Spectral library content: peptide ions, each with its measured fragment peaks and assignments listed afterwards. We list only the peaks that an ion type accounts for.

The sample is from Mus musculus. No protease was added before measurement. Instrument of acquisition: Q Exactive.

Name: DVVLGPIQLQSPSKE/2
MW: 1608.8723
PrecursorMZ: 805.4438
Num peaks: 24
102.055 9 E immonium
155.081 6 internal GP
185.164 6 internal VL-CO
187.107 22 a2
213.159 5 internal VL
215.102 57 b2
216.133 3 internal SK
268.166 3 internal LGP
276.154 4 y2
313.185 6 internal PSK
314.169 49 b3
339.201 5 internal PIQ
427.255 4 b4
460.239 17 y4
484.279 4 b5
547.270 19 y5
675.325 7 y6
788.414 13 y7
898.457 4 y8-H2O
899.441 5 y8-NH3
916.468 15 y8
1126.606 61 y10
1183.623 100 y11
1296.712 40 y12
Confidence in the match: very high, 99%

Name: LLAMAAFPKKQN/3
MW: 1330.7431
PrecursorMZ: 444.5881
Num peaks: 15
120.081 100 F immonium
199.180 56 a2
227.174 15 b2
274.121 26 internal AMA
345.158 8 internal AMAA
354.249 8 internal PKK
389.213 11 y3
597.334 12 y5-NH3
614.360 53 y5
761.427 23 y6
832.466 18 y7
903.497 36 y8
1034.534 18 y9
1105.575 40 y10
1218.650 10 y11
Confidence in the match: very high, 99%

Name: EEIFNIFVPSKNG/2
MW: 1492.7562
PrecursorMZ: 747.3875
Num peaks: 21
102.055 21 a1
120.081 74 F immonium
231.097 10 a2
241.081 8 b2-H2O
259.091 29 b2
313.186 20 internal PSK
318.177 10 y3
354.166 9 b3-H2O
372.175 10 b3
375.202 15 internal IFN
427.230 8 internal PSKN
484.249 6 y5-H2O
485.235 15 y5-NH3
502.261 100 y5
601.327 19 y6
616.260 5 b5-NH3
728.358 19 b6-H2O
861.474 8 y8
975.518 11 y9
1122.584 6 y10
1123.597 8 y10 M+1
Confidence in the match: very high, 99%

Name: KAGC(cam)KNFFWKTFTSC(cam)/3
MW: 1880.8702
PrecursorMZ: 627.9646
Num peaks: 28
120.081 59 b3-H2O++
133.043 24 C(cam) immonium
159.091 13 W immonium
179.048 100 y1
200.139 8 b2
221.128 10 internal TF-CO
248.070 6 y2-H2O
249.122 7 internal TF
266.080 40 y2
545.285 10 b5
743.335 16 y6
778.402 11 a7
788.386 6 b7-H2O
806.394 11 b7
843.413 11 b14-H2O++
925.472 24 a8
929.413 23 y7
936.434 5 b8-NH3
953.464 16 b8
1076.479 6 y8
1139.544 8 b9
1267.641 8 b10
1368.688 10 b11
1515.757 13 b12
1599.769 11 b13-NH3
1616.792 17 b13
1703.828 32 b14
1753.761 14 y14
Confidence in the match: very high, 99%